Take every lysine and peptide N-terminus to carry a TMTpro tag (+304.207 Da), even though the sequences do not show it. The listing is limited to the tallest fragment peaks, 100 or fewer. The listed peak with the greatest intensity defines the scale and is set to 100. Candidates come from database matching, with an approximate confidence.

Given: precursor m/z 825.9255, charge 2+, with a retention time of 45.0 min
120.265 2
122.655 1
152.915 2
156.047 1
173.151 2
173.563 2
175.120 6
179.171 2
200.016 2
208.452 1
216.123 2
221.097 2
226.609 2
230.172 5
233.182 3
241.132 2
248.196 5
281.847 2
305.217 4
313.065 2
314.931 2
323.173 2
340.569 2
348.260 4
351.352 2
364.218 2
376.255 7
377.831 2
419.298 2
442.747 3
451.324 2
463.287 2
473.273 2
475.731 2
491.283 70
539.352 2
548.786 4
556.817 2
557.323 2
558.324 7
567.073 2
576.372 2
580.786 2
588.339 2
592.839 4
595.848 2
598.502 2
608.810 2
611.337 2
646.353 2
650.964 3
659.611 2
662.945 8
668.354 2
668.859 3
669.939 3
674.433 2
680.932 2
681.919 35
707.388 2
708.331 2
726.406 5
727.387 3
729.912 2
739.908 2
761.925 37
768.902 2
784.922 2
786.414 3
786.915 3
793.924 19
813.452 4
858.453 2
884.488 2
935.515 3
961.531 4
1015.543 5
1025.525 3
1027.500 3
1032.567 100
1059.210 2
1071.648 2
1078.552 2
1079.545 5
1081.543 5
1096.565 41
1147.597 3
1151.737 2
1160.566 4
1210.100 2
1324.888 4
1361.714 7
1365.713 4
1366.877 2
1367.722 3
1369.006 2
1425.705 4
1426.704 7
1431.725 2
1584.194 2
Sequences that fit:
1. ADPPQAM[Oxidation]NALM[Oxidation]R - 98%
Modified residues: oxidation on M7 and oxidation on M11 | Mass error: +10.6 ppm | Matched intensity: 31% | Backbone bonds with an ion: 6 of 11 | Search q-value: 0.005 | Species: Mus musculus | Measured neutral mass: 1649.836 Da | Stretches of unproven order: P4-Q5, M7-M11
Fragment ions: [(491.283, "b2"), (1096.565, "y10-CH4SO"), (793.924, "precursor-CH4SO(2+)"), (376.255, "b1"), (175.120, "y1"), (548.786, "y10-CH4SO(2+)"), (348.260, "a1"), (1160.566, "y10"), (305.217, "cleaved tag"), (813.452, "b5"), (884.488, "b6"), (588.339, "b3"), (473.273, "b2-H2O"), (463.287, "a2"), (580.786, "y10(2+)")]

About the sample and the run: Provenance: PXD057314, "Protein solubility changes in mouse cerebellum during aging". This one is from Mus musculus. Sample details: run type: fraction series; material: cerebellum; fraction: 42. Enzyme used for proteolysis: trypsin. Instrument: Orbitrap Exploris 480, HCD.